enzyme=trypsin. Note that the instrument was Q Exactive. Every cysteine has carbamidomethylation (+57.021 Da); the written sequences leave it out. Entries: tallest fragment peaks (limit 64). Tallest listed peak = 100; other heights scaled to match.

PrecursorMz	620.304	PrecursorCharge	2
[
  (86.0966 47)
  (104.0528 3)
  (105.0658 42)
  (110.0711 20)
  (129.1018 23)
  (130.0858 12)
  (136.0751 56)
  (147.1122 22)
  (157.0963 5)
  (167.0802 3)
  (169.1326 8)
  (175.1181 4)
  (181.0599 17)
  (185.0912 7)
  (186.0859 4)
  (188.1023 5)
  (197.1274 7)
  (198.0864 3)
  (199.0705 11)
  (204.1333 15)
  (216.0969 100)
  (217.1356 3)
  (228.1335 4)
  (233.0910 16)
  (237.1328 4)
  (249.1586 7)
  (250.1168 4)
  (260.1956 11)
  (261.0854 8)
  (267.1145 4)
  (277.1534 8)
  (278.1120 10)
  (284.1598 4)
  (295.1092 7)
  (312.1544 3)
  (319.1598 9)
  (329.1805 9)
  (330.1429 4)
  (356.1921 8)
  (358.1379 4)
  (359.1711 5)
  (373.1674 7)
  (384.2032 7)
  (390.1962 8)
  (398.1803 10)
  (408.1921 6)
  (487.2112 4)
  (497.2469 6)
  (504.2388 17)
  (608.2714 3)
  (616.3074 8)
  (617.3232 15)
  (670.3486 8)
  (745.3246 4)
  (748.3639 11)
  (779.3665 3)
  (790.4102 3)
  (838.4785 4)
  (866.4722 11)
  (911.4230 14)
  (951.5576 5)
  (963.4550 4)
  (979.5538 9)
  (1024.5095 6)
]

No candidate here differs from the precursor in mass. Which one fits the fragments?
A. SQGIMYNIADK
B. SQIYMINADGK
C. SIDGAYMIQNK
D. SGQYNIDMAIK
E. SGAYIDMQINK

B
Matches (b and y ions) = 3 for A, 11 for B, 2 for C, 2 for D and 4 for E.

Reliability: confident, 99%
Peak assignments: 86.0966 imm(L/I) | 104.0528 imm(M) | 129.1018 y1-18 | 130.0858 y1-17 | 136.0751 imm(Y) | 147.1122 y1 | 186.0859 int(NA) | 188.1023 a2 | 198.0864 b2-18 | 199.0705 b2-17 | 204.1333 y2 | 216.0969 b2 | 228.1335 int(IN) | 249.1586 int(IY-28) | 267.1145 int(YM-28) | 277.1534 int(IY) | 295.1092 int(YM) | 312.1544 b3-17 | 319.1598 y3 | 329.1805 b3 | 359.1711 int(MIN) | 373.1674 y4-17 | 390.1962 y4 | 408.1921 int(IYM) | 487.2112 y5-17 | 504.2388 y5 | 617.3232 y6 | 748.3639 y7 | 911.4230 y8 | 1024.5095 y9